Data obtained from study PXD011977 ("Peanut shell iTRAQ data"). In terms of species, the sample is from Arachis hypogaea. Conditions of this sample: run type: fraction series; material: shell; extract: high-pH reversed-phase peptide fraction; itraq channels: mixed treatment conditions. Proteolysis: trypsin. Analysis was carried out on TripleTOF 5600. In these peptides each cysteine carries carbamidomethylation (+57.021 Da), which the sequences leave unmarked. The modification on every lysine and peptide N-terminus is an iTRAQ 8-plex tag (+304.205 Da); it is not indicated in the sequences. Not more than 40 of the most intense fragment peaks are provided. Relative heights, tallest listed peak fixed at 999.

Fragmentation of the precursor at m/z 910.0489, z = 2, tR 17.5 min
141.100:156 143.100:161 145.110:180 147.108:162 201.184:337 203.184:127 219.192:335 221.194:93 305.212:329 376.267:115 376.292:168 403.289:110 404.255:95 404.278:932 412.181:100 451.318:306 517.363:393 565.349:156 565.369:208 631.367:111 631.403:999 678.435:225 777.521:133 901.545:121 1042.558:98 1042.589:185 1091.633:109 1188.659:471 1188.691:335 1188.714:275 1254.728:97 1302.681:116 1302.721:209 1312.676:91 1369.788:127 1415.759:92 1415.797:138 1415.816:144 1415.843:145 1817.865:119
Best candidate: VLNPNAEVLNK (confidence 0.99)
Modifications: only the fixed ones | Calculated mass: 1818.0825 Da | Precursor error: +0.4 ppm | Backbone bonds with an ion: 8 of 10 | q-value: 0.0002 | Protein: T-complex protein 1 subunit zeta (Ahy_A04g017088, A0A445D9Y2) | Species: Arachis hypogaea | Precursor neutral mass: 1818.083 Da
Explained peaks:
305.212  intact tag
376.292  a1
404.278  b1
412.181  PNAE internal
451.318  y1
517.363  b2
565.369  y2
631.403  b3
678.435  y3
777.521  y4
901.545  p-NH3 2+
1042.589  b7
1091.633  y7
1188.691  y8
1254.728  b9
1302.721  y9
1415.816  y10